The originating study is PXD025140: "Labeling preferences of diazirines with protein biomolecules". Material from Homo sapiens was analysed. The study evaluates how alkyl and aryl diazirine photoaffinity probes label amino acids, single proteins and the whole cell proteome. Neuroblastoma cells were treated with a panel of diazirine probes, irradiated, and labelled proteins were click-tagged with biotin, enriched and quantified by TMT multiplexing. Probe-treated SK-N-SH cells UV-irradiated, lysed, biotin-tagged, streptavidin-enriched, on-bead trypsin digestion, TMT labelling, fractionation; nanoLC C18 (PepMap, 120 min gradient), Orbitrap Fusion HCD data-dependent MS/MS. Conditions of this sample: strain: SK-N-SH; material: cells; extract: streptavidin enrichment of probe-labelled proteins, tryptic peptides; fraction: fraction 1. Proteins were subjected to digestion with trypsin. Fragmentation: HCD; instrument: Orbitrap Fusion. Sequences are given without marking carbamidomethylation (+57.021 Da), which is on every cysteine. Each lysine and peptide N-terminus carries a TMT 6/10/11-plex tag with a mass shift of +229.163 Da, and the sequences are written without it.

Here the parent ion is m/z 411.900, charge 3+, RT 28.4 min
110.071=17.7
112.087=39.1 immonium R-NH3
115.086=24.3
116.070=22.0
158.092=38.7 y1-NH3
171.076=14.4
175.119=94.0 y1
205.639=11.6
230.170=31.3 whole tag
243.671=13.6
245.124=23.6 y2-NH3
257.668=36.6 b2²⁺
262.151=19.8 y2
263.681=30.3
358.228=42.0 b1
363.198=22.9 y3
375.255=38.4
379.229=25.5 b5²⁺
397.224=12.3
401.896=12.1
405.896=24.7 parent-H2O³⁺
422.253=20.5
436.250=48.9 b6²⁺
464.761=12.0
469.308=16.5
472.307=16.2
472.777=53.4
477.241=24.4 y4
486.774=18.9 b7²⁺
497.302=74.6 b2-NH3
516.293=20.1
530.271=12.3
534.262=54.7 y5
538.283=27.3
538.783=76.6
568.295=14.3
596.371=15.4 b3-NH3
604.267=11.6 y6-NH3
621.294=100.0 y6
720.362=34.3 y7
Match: QRVSGNTSR
Reliability: 0.99
Modifications: only the fixed ones | Formula: C46[13C]4H89N18[15N]O17 | Calculated mass: 1232.6788 Da | Matched intensity: 63% | Bond coverage: 8 of 8 | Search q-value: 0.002 | Protein: Heterogeneous nuclear ribonucleoproteins C1/C2 (HNRNPC, P07910) | Residues: 159-167 | Protein's organism: Homo sapiens